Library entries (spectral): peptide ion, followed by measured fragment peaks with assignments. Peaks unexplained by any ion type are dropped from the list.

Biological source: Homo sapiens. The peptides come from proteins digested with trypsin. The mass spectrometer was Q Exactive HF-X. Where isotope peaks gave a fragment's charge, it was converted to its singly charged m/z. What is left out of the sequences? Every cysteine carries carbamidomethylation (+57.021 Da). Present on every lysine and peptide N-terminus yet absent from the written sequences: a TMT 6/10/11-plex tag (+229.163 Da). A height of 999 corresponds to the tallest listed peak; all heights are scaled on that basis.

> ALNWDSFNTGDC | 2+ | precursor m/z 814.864
120.081|450 <immonium F>
133.043|207 <immonium C(cam)>
159.076|53 <int(TG)>
159.092|104 <immonium W>
179.049|999 <y1>
188.103|39 <int(NT-CO)>
216.098|116 <int(NT)>
230.170|473 <cleaved tag>
256.095|88 <int(TGD-H2O)>
262.119|52 <int(FN)>
273.213|95 <a1>
274.104|92 <int(TGD)>
276.065|88 <y2-H2O>
294.076|341 <y2>
301.207|279 <b1>
333.087|39 <y3-H2O>
351.097|93 <y3>
386.296|59 <a2>
388.146|42 <int(NTGD)>
414.291|309 <b2>
452.145|77 <y4>
500.339|51 <a3>
528.335|533 <b3>
686.419|100 <a4>
714.414|91 <b4>
829.441|295 <b5>
888.477|40 <a6>
898.463|83 <b6-H2O>
899.465|90 <b6-H2O isotope>
916.474|162 <b6>
1035.547|148 <a7>
1045.527|45 <b7-H2O>
1063.544|70 <b7>
1177.585|113 <b8>
Confidence: 0.99

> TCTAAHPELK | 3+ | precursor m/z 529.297
110.071|999 <immonium H>
181.108|31 <int(AH-CO)>
199.107|172 <int(PE-CO)>
209.103|21 <int(AH)>
227.102|161 <int(PE)>
230.170|285 <cleaved tag>
235.119|24 <int(HP)>
331.218|57 <b1>
340.186|21 <int(PEL)>
376.275|330 <y1>
489.359|451 <y2>
491.248|66 <b2>
564.301|52 <a3>
574.285|55 <b3-H2O>
592.295|222 <b3>
600.391|62 <y3-H2O>
618.402|311 <y3>
635.338|131 <a4>
645.322|57 <b4-H2O>
663.332|614 <b4>
706.374|155 <a5>
715.454|714 <y4>
734.369|706 <b5>
834.502|50 <y5-H2O>
843.433|139 <a6>
871.428|107 <b6>
1097.524|28 <b8>
Confidence: 0.99